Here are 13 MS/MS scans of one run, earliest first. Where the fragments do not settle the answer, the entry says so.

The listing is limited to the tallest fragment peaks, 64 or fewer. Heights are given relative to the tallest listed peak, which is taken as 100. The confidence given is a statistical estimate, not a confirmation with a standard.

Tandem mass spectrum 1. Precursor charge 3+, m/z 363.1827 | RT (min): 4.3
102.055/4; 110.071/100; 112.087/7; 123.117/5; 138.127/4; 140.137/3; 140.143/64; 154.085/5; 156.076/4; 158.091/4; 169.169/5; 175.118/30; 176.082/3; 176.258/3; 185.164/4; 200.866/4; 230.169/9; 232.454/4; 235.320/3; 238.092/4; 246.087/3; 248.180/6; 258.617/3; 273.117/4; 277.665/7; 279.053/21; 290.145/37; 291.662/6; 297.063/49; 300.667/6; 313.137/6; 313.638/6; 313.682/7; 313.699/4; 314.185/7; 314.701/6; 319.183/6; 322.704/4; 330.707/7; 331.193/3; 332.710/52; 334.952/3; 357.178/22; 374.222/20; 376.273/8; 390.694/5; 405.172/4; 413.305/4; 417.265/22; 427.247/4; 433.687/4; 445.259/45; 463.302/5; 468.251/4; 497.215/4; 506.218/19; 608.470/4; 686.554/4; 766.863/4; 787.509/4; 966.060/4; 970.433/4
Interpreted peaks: y1 +R 175.118 | y2 +D 290.145 | y3 +D 405.172 | y4 +T 506.218 | b2 +(tmt)-SG 374.222 | b3 +A 445.259 | b4^2 +H 291.662 | y1-NH3 158.091 | y2-NH3 273.117 | y5-H2O^2 313.137 | b3-H2O 427.247 | b6-H2O^2 390.694 | a3 417.265 | parent-H2O^3 357.178 | immonium H 110.071 | immonium R-NH3 112.087 | tag ion 230.169
Leading candidate: (tmt)-SGAHTDDR (strong, 95%)

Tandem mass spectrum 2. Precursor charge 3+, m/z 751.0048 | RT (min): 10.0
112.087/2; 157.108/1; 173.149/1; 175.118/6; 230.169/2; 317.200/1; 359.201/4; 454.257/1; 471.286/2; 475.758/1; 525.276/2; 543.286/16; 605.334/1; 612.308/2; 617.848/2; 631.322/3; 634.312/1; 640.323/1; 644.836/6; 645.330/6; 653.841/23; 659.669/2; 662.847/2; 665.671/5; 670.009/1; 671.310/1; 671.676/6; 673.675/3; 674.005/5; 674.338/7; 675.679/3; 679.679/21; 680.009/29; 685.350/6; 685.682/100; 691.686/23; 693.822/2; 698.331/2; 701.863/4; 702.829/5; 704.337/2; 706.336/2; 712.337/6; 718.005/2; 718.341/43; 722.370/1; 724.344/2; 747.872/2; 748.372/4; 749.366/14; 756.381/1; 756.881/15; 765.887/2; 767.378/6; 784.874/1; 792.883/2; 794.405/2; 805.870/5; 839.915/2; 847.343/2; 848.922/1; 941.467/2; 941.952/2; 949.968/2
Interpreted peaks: y1 +R 175.118 | y3 +PS 359.201 | y5 +PS 543.286 | y7 +HS(ph) 847.343 | b1 +(tmt)-S 317.200 | b2 +H 454.257 | b9^2 702.829 | y1-H2O 157.108 | y5-H2O 525.276 | y6-H3PO4 612.308 | y7-H3PO4 749.366 | y11-H3PO4^2 631.322 | y11-H2O^2 671.310 | b5-H3PO4 794.405 | b6-H3PO4^2 475.758 | b9-H3PO4^2 653.841 | b9-H2O^2 693.822 | b10-H3PO4^2 722.370 | b11-H3PO4^2 805.870 | parent-H3PO4^3 718.341 | immonium R-NH3 112.087 | tag ion 230.169
Leading candidate: (tmt)-SHS(ph)RDRLQDHS(ph)PSPSR (strong, 95%)

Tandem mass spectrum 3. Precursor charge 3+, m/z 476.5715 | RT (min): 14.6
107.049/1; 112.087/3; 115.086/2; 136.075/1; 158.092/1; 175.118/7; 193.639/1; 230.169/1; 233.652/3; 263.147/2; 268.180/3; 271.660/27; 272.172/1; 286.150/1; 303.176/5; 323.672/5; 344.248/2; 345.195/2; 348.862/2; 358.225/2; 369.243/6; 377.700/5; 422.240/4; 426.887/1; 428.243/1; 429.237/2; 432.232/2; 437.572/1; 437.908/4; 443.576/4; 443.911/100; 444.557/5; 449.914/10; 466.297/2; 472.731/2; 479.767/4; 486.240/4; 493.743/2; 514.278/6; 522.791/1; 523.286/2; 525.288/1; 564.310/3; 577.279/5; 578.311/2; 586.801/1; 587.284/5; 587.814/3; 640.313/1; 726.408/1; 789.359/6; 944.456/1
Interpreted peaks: y1 +R 175.118 | y2 +Q 303.176 | b1^2 +(tmt)-R 193.639 | b6^2 479.767 | y1-NH3 158.092 | y2-NH3 286.150 | y4-H3PO4 486.240 | y5-H3PO4 587.284 | y8-H3PO4 944.456 | y8-H3PO4^2 472.731 | b2-NH3 466.297 | b2-NH3^2 233.652 | b4-NH3 726.408 | b7-H3PO4^2 514.278 | b8-H3PO4^2 578.311 | parent-H3PO4^3 443.911 | immonium R-NH3 112.087 | immonium Y 136.075 | tag ion 230.169
Leading candidate: (tmt)-RPPYTNS(ph)QR (strong, 95%)

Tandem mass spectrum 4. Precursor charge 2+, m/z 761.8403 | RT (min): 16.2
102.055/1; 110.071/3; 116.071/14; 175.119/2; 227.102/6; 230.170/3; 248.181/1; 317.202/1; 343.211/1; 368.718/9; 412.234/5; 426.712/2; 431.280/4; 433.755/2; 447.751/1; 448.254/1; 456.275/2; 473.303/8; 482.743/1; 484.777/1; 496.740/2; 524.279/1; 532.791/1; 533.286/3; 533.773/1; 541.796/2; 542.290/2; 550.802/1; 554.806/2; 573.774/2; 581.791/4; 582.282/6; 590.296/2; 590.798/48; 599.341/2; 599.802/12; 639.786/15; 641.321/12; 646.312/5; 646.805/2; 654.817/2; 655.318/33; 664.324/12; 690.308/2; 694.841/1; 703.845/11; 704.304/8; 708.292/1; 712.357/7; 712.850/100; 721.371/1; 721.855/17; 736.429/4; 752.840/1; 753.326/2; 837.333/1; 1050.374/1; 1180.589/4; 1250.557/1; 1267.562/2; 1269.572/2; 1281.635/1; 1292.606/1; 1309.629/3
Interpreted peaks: y1 +P 116.071 | y10 1050.374 | b1 +(tmt)-S 317.202 | b2 +R 473.303 | b7^2 496.740 | b10^2 +GND 639.786 | b11^2 +E 704.304 | y2-H2O 227.102 | b2-NH3 456.275 | b5-H3PO4 736.429 | b6-H3PO4^2 412.234 | b7-H3PO4^2 447.751 | b9-H3PO4^2 533.286 | b10-H3PO4 1180.589 | b10-H3PO4^2 590.798 | b11-H3PO4 1309.629 | b11-H3PO4^2 655.318 | parent-H3PO4^2 712.850 | parent-H2O^2 752.840 | parent-NH3^2 753.326 | immonium E 102.055 | tag ion 230.170
Leading candidate: (tmt)-SRPPS(ph)SAGNDEP (strong, 90%)

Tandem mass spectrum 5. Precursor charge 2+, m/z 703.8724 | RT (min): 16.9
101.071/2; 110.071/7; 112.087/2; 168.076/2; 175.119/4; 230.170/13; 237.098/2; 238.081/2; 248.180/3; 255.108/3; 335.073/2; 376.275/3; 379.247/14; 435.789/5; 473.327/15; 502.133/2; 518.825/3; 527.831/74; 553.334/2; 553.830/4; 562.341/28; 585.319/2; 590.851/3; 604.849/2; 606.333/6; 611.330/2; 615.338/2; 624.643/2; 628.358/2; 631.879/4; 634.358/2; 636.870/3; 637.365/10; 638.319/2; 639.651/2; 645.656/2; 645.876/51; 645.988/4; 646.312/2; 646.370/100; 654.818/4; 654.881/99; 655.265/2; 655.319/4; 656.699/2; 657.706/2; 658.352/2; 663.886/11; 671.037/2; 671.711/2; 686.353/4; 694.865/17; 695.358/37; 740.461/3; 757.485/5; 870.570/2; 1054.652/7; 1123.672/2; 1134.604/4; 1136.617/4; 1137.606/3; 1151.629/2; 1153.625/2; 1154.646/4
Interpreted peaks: none made
Leading candidate: unidentified

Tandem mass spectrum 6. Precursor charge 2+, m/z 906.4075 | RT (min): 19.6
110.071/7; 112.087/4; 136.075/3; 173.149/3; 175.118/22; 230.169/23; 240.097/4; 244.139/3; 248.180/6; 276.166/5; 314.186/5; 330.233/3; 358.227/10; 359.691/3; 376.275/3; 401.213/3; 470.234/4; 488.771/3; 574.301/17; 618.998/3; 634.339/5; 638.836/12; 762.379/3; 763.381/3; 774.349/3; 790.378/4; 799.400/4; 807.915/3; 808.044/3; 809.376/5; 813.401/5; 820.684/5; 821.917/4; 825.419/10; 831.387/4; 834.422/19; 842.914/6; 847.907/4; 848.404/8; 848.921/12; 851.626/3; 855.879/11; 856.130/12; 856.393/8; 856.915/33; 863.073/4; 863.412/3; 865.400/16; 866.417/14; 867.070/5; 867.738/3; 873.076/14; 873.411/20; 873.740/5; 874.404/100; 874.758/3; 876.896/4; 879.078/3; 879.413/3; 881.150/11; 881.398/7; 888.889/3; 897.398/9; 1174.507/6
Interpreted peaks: y1 +R 175.118 | y2 +T 276.166 | y6 774.349 | b1 +(tmt)-Q 358.227 | b3 +TD 574.301 | b5 +SE 790.378 | y10-CH4SO 1174.507 | b6-CH4SO 873.411 | a1 330.233 | a5 762.379 | parent-CH4SO^2 874.404 | parent-H2O^2 897.398 | immonium R-NH3 112.087 | immonium Y 136.075 | tag ion 230.169
Leading candidate: (tmt)-QTDSEM(ox)TGY(ph)VVTR (weak, 60%)

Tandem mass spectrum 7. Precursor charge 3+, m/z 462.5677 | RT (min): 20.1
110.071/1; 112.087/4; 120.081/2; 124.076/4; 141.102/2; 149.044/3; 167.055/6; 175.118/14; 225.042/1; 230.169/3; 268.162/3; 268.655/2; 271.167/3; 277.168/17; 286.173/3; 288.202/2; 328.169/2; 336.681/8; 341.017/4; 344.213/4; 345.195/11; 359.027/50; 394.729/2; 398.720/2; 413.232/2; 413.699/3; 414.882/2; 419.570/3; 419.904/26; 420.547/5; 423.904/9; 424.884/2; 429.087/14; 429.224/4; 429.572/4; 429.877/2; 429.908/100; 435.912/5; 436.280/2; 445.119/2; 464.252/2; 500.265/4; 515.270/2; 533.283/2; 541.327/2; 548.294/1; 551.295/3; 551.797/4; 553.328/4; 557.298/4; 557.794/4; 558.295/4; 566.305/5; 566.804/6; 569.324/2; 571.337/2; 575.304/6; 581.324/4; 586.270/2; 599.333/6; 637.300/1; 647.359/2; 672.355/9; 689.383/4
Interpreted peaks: y1 +R 175.118 | y5 689.383 | y5^2 345.195 | y6^2 +V 394.729 | b1 +(tmt)-N 344.213 | y4-NH3 575.304 | y5-NH3 672.355 | y5-NH3^2 336.681 | b2-H3PO4 413.232 | b3-H3PO4 500.265 | b4-H3PO4 599.333 | b8-H3PO4^2 557.298 | parent-H3PO4^3 429.908 | int PNFR 515.270 | immonium R-NH3 112.087 | immonium F 120.081 | tag ion 230.169
Leading candidate: (tmt)-NS(ph)SVPNFRR (weak, 55%); else (tmt)-NSS(ph)VPNFRR (very weak, 30%)

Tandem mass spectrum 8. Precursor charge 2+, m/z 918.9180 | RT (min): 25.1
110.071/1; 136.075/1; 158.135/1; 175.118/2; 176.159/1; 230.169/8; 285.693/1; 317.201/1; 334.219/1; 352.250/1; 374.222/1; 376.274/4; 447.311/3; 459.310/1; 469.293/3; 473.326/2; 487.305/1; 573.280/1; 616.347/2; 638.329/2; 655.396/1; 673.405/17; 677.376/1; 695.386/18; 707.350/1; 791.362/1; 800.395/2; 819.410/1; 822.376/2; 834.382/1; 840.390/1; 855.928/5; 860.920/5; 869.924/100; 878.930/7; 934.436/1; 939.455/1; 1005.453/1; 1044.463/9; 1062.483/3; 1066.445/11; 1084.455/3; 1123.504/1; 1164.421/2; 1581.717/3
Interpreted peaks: none made
Leading candidate: no confident match

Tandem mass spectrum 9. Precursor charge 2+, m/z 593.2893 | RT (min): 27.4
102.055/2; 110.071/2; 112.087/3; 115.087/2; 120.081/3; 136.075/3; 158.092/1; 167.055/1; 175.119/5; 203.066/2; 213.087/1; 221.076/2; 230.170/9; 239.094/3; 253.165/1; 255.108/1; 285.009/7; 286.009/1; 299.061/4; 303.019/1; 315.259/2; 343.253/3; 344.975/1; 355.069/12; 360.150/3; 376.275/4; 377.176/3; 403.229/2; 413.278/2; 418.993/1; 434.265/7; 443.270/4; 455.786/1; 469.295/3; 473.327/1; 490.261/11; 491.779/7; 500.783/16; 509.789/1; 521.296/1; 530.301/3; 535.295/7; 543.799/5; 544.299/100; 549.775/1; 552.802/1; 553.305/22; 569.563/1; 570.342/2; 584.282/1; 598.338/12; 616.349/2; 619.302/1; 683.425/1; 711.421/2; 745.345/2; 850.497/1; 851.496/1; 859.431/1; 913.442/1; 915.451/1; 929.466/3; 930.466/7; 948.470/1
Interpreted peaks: none made
Leading candidate: no reliable match

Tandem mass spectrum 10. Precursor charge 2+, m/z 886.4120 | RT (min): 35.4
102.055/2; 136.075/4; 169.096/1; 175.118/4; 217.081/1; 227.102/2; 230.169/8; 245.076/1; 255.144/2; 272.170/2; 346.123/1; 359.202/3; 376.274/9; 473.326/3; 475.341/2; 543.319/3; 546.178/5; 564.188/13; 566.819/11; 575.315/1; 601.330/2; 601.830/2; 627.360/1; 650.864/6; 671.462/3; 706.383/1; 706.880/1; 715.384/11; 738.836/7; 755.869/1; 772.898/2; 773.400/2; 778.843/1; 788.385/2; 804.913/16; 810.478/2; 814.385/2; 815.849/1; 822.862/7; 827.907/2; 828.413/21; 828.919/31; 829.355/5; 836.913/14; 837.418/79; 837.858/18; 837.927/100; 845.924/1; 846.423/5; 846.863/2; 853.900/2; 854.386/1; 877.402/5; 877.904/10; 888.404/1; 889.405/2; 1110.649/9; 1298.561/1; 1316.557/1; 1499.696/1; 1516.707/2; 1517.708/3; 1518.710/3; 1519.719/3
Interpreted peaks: none made
Leading candidate: unidentified

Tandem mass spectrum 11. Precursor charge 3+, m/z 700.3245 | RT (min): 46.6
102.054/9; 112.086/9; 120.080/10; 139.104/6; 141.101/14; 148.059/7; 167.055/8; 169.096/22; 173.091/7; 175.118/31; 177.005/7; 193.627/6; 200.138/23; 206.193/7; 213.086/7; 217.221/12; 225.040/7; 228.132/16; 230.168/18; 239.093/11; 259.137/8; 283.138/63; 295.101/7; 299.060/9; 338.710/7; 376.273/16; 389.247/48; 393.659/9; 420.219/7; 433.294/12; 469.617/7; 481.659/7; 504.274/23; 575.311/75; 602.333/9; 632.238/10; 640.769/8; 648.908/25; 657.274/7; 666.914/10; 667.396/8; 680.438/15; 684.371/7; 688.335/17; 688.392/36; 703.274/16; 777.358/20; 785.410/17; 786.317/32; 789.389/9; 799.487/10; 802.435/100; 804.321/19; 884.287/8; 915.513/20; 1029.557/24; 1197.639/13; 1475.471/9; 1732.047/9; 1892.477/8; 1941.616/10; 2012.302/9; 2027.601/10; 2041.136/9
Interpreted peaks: none made
Leading candidate: not identified

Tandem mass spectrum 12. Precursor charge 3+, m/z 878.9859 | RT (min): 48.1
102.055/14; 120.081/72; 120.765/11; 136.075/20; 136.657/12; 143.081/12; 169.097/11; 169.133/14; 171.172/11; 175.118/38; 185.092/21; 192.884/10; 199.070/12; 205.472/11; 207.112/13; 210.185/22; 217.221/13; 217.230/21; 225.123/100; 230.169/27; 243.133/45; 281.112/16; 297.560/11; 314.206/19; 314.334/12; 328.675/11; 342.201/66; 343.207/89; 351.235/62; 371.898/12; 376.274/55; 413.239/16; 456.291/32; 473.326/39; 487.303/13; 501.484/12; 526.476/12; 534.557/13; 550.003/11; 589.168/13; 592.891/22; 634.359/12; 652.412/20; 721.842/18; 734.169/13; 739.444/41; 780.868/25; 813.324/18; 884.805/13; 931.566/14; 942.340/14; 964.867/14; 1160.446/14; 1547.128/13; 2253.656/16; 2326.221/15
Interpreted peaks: none made
Leading candidate: no peptide assigned

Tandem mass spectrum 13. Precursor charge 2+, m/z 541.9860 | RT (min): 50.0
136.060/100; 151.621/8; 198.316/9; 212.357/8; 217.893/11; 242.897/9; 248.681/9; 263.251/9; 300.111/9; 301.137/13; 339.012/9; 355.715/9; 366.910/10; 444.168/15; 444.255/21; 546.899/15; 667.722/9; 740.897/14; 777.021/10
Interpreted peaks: none made
Leading candidate: no peptide assigned

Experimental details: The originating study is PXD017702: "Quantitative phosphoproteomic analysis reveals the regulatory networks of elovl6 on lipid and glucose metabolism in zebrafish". The material is from Danio rerio. The study asks how loss of the fatty acid elongase elovl6 rewires lipid and glucose metabolism in zebrafish liver. Livers of wild-type and elovl6 knockout fish (three fish pooled per sample, three samples per genotype) were analysed by transcriptomics, TMT proteomics and TMT phosphoproteomics. These runs are high-pH fractions of one TMT-labelled, phosphopeptide-enriched pool holding both genotypes. Conditions of this sample: material: liver; extract: IMAC phosphopeptide enrichment; tmt mix: wild type and elovl6 knockout livers. Cleaved with trypsin. Mass spectrometer Q Exactive Plus, fragmentation HCD.